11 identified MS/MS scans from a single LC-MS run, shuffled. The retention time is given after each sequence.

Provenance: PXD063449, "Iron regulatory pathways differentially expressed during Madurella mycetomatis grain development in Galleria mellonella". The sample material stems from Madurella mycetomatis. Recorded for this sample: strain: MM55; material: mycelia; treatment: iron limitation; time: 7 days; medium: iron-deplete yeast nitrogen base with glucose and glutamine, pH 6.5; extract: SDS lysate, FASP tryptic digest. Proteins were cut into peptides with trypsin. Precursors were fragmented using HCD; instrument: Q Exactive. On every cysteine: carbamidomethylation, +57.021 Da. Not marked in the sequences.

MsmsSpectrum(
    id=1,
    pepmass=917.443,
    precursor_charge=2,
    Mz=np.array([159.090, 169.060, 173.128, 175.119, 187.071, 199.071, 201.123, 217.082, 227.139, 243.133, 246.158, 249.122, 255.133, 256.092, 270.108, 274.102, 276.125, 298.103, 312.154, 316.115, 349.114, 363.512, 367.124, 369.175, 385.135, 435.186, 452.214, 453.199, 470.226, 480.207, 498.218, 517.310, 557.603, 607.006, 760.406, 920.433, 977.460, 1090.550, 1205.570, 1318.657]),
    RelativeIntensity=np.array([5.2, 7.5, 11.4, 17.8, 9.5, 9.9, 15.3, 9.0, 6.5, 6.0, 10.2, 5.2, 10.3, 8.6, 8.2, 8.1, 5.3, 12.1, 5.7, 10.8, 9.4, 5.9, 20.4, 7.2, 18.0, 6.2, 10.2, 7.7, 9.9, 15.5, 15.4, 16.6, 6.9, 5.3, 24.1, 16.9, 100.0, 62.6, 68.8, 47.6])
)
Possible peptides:
1. EGESLLDIGCGWGTLAR (prob. 99%)
Identified fragments:
* 175.119 = y(1)
* 246.158 = y(2)
* 517.310 = y(5)
* 760.406 = y(7)
* 920.433 = y(8)
* 977.460 = y(9)
* 1090.550 = y(10)
* 1205.570 = y(11)
* 1318.657 = y(12)
* 187.071 = b(2)
* 316.115 = b(3)
* 452.214 = y(8)-NH3(2+)
* 169.060 = b(2)-H2O
* 298.103 = b(3)-H2O
* 385.135 = b(4)-H2O
* 498.218 = b(5)-H2O
* 173.128 = int SL-CO
* 199.071 = int ES-H2O
* 201.123 = int SL
* 217.082 = int ES
* 256.092 = int GES-H2O
* 274.102 = int GES
* 159.090 = Imm-W
RT (min): 79.2

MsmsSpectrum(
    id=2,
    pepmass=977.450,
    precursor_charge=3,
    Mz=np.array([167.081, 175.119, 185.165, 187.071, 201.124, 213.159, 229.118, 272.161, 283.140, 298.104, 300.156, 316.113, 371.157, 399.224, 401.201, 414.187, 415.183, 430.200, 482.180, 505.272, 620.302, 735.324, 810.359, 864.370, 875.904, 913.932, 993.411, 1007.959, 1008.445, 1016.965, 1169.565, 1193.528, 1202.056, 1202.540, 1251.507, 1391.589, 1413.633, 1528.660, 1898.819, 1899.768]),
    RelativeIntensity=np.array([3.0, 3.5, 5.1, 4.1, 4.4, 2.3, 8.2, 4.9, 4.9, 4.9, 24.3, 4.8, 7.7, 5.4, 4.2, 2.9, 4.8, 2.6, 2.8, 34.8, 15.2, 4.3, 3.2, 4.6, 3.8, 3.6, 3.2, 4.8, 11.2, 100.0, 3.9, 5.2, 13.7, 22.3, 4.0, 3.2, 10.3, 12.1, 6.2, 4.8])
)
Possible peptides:
1. ADIVEPSADPGQMLVREEEEDDGSVSR (prob. 99%)
Identified fragments:
* 175.119 = y(1)
* 505.272 = y(5)
* 620.302 = y(6)
* 735.324 = y(7)
* 864.370 = y(8)
* 993.411 = y(9)
* 1251.507 = y(11)
* 875.904 = y(15)(2+)
* 1016.965 = y(18)(2+)
* 187.071 = b(2)
* 300.156 = b(3)
* 399.224 = b(4)
* 1007.959 = y(18)-H2O(2+)
* 1008.445 = y(18)-NH3(2+)
* 1193.528 = y(22)-NH3(2+)
* 272.161 = a(3)
* 185.165 = int IV-CO
* 201.124 = int DI-CO
* 213.159 = int IV
* 229.118 = int DI
* 283.140 = int PGQ
* 371.157 = int PSAD
RT (min): 54.0

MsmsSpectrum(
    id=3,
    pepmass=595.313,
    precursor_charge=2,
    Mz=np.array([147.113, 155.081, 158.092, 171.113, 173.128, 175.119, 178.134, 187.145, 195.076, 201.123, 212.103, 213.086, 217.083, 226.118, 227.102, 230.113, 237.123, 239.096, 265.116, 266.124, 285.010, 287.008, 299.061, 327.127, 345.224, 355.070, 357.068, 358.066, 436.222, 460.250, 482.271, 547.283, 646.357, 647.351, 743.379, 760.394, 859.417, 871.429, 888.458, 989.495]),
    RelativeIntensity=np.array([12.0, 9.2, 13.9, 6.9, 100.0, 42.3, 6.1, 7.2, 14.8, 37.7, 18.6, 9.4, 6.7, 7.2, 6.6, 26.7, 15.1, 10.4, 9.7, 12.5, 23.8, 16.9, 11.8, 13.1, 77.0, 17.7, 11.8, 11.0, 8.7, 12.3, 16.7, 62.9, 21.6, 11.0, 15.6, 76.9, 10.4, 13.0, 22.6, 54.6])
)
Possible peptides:
1. SITQNVSDGLR (prob. 99%)
Identified fragments:
* 175.119 = y(1)
* 345.224 = y(3)
* 460.250 = y(4)
* 547.283 = y(5)
* 646.357 = y(6)
* 760.394 = y(7)
* 888.458 = y(8)
* 989.495 = y(9)
* 201.123 = b(2)
* 158.092 = y(1)-NH3
* 871.429 = y(8)-NH3
* 436.222 = y(8)-NH3(2+)
* 173.128 = a(2)
* 171.113 = int GL
* 212.103 = int TQ-H2O
* 230.113 = int TQ
RT (min): 27.1

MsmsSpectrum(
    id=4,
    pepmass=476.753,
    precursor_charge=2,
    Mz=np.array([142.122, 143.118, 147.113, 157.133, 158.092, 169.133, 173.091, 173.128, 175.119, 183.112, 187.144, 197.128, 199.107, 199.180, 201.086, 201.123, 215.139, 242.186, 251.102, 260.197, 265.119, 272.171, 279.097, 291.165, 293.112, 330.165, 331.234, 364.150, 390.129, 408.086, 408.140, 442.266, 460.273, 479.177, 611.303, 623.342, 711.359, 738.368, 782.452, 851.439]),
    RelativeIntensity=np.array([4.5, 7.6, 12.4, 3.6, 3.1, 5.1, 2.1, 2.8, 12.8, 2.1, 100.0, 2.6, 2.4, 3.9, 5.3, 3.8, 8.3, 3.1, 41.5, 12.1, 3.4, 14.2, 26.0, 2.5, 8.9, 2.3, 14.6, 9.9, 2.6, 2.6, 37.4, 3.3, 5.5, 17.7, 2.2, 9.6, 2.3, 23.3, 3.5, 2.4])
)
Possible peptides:
1. TLDYEALK (prob. 99%)
Identified fragments:
* 147.113 = y(1)
* 260.197 = y(2)
* 331.234 = y(3)
* 460.273 = y(4)
* 623.342 = y(5)
* 738.368 = y(6)
* 851.439 = y(7)
* 215.139 = b(2)
* 330.165 = b(3)
* 242.186 = y(2)-H2O
* 442.266 = y(4)-H2O
* 197.128 = b(2)-H2O
* 187.144 = a(2)
* 173.091 = int EA-CO
* 201.086 = int EA
* 251.102 = int DY-CO
* 265.119 = int YE-CO
* 279.097 = int DY
* 293.112 = int YE
* 364.150 = int YEA
* 390.129 = int DYE-H2O
* 408.140 = int DYE
* 479.177 = int DYEA
RT (min): 31.8

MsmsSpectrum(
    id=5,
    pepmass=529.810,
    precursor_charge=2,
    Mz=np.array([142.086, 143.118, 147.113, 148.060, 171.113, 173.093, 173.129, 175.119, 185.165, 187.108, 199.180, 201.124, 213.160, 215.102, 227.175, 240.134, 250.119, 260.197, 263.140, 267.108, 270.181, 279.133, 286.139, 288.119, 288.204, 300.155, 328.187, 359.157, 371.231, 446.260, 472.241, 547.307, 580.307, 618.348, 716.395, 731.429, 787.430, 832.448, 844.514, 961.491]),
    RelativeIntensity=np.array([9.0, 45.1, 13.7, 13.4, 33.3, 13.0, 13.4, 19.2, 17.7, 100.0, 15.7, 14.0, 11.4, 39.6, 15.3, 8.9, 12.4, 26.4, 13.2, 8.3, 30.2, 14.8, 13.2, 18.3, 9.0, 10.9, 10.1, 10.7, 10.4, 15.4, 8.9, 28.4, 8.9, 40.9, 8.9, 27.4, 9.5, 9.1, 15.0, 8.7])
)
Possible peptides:
1. DVILATGELK (prob. 99%)
Identified fragments:
* 147.113 = y(1)
* 260.197 = y(2)
* 446.260 = y(4)
* 547.307 = y(5)
* 618.348 = y(6)
* 731.429 = y(7)
* 844.514 = y(8)
* 215.102 = b(2)
* 328.187 = b(3)
* 371.231 = y(3)-H2O
* 187.108 = a(2)
* 173.093 = int AT
* 185.165 = int VI-CO
* 199.180 = int IL-CO
* 213.160 = int VI
* 227.175 = int IL
* 288.119 = int TGE
* 300.155 = int GEL
* 359.157 = int ATGE
RT (min): 44.1

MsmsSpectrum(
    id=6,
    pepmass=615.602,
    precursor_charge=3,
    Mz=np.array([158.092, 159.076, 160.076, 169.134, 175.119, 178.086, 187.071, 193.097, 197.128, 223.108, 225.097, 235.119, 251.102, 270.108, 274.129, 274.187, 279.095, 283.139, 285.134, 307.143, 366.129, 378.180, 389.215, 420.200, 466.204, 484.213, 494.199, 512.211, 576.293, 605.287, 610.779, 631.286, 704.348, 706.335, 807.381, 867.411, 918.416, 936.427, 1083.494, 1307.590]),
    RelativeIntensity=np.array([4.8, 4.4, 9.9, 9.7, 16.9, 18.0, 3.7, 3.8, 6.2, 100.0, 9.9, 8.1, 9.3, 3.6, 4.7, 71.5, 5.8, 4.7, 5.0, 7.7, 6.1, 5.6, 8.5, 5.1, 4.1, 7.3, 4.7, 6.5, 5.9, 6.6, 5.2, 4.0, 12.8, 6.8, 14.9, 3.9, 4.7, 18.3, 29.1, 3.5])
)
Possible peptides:
1. SYDATSHFETTTDDVR (prob. 99%)
Identified fragments:
* 175.119 = y(1)
* 274.187 = y(2)
* 389.215 = y(3)
* 605.287 = y(5)
* 706.335 = y(6)
* 807.381 = y(7)
* 936.427 = y(8)
* 1083.494 = y(9)
* 610.779 = y(10)(2+)
* 1307.590 = y(11)
* 251.102 = b(2)
* 366.129 = b(3)
* 158.092 = y(1)-NH3
* 918.416 = y(8)-H2O
* 223.108 = a(2)
* 159.076 = int DA-CO
* 187.071 = int DA
* 225.097 = int SH
* 279.095 = int YD
* 285.134 = int HF
RT (min): 26.2

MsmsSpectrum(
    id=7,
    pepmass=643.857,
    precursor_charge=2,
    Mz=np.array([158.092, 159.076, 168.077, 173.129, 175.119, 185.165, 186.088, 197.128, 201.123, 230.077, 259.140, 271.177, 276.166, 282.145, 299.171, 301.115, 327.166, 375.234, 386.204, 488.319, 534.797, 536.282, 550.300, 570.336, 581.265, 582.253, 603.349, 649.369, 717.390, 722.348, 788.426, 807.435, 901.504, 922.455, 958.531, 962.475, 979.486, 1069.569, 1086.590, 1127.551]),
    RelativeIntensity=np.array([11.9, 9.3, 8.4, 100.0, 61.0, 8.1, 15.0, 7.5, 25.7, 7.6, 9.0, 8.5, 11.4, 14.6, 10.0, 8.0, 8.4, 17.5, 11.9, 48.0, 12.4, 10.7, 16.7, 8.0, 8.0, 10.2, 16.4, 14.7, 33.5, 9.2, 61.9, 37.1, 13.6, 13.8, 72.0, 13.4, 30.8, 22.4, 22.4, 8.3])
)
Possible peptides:
1. SIQGLANDIVTR (prob. 99%)
Identified fragments:
* 175.119 = y(1)
* 276.166 = y(2)
* 375.234 = y(3)
* 488.319 = y(4)
* 603.349 = y(5)
* 717.390 = y(6)
* 788.426 = y(7)
* 901.504 = y(8)
* 958.531 = y(9)
* 1086.590 = y(10)
* 201.123 = b(2)
* 386.204 = b(4)
* 158.092 = y(1)-NH3
* 259.140 = y(2)-NH3
* 1069.569 = y(10)-NH3
* 534.797 = y(10)-H2O(2+)
* 173.129 = a(2)
* 186.088 = int QG
* 230.077 = int ND
* 299.171 = int IQG
* 301.115 = int AND
RT (min): 46.0

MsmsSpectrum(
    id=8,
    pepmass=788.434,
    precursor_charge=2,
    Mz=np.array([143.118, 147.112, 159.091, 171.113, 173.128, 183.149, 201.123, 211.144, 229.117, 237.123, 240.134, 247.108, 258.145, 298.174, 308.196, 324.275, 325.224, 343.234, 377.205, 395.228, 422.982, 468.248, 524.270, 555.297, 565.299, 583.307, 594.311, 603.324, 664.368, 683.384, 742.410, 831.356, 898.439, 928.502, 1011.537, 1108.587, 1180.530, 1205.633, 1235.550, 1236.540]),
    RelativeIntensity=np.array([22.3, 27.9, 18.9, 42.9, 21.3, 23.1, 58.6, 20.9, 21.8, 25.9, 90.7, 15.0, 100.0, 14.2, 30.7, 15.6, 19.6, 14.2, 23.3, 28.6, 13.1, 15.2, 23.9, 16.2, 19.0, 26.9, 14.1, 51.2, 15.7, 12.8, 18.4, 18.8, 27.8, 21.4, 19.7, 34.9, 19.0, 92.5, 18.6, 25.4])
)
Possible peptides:
1. VASLPPISSTVFTEK (prob. 99%)
Identified fragments:
* 147.112 = y(1)
* 377.205 = y(3)
* 524.270 = y(4)
* 1011.537 = y(9)
* 1108.587 = y(10)
* 1205.633 = y(11)
* 603.324 = y(11)(2+)
* 171.113 = b(2)
* 258.145 = b(3)
* 594.311 = y(11)-H2O(2+)
* 240.134 = b(3)-H2O
* 143.118 = a(2)
* 173.128 = int SL-CO
* 183.149 = int LP-CO
* 201.123 = int SL
* 211.144 = int LP
* 298.174 = int SLP
* 308.196 = int LPP
* 395.228 = int SLPP
* 583.307 = int PPISST
RT (min): 58.5

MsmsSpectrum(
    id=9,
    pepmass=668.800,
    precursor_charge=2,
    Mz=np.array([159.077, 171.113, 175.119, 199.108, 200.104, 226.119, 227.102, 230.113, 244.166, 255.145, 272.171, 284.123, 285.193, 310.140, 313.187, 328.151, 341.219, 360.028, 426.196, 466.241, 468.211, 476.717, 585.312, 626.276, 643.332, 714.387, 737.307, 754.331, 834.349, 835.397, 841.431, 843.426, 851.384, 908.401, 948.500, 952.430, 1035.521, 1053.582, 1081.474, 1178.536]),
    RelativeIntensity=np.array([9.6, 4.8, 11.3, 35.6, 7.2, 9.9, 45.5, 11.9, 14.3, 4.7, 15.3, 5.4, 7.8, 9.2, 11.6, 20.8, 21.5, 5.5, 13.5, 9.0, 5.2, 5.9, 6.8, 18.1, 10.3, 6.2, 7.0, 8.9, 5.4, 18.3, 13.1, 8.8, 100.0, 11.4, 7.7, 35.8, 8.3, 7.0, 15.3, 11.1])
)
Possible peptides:
1. GTPETPQCGFSR (prob. 99%)
Identified fragments:
* 175.119 = y(1)
* 466.241 = y(4)
* 626.276 = y(5)
* 754.331 = y(6)
* 851.384 = y(7)
* 426.196 = y(7)(2+)
* 952.430 = y(8)
* 476.717 = y(8)(2+)
* 1081.474 = y(9)
* 1178.536 = y(10)
* 159.077 = b(2)
* 737.307 = y(6)-NH3
* 834.349 = y(7)-NH3
* 468.211 = b(5)-H2O
* 171.113 = int TP-CO
* 199.108 = int TP
* 226.119 = int PQ
* 227.102 = int PE
* 310.140 = int TPE-H2O
* 328.151 = int TPE
RT (min): 22.5

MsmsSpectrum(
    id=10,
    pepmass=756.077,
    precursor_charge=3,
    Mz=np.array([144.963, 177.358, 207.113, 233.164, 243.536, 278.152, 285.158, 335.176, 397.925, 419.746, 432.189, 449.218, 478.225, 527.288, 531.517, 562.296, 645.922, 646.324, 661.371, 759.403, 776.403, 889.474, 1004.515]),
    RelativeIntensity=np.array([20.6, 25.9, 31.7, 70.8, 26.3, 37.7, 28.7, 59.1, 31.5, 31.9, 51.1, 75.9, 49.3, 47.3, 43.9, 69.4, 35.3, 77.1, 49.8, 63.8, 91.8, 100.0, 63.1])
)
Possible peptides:
1. SFKDPAISTGIFLLDVLNGMK (prob. 99%)
Identified fragments:
* 278.152 = y(2)
* 335.176 = y(3)
* 449.218 = y(4)
* 562.296 = y(5)
* 661.371 = y(6)
* 776.403 = y(7)
* 889.474 = y(8)
* 478.225 = b(4)
* 646.324 = b(6)
* 759.403 = b(7)
* 1004.515 = b(10)
* 432.189 = y(4)-NH3
* 207.113 = a(2)
* 285.158 = int LNG
RT (min): 102.0

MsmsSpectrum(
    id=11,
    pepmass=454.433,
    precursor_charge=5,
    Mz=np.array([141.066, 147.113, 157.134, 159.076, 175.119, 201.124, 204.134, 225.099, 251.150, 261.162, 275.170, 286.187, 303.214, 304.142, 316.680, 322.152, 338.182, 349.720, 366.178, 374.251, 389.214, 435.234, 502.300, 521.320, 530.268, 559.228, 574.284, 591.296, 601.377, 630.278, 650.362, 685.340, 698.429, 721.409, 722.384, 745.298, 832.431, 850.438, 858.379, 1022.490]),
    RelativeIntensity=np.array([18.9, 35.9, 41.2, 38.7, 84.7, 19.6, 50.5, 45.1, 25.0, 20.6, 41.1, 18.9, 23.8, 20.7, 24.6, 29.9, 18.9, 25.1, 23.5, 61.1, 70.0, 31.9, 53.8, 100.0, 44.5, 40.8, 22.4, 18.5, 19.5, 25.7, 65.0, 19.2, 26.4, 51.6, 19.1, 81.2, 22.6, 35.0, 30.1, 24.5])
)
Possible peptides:
1. SALPSHLKPSNNGDEAEFAKR (prob. 99%)
Identified fragments:
* 175.119 = y(1)
* 303.214 = y(2)
* 374.251 = y(3)
* 521.320 = y(4)
* 261.162 = y(4)(2+)
* 650.362 = y(5)
* 850.438 = y(7)
* 1022.490 = y(9)
* 159.076 = b(2)
* 435.234 = b(13)(3+)
* 286.187 = y(2)-NH3
* 316.680 = y(5)-H2O(2+)
* 832.431 = y(7)-H2O
* 141.066 = b(2)-H2O
* 225.099 = int SH
* 251.150 = int HL
* 304.142 = int PSH-H2O
* 322.152 = int PSH
* 338.182 = int SHL
RT (min): 21.6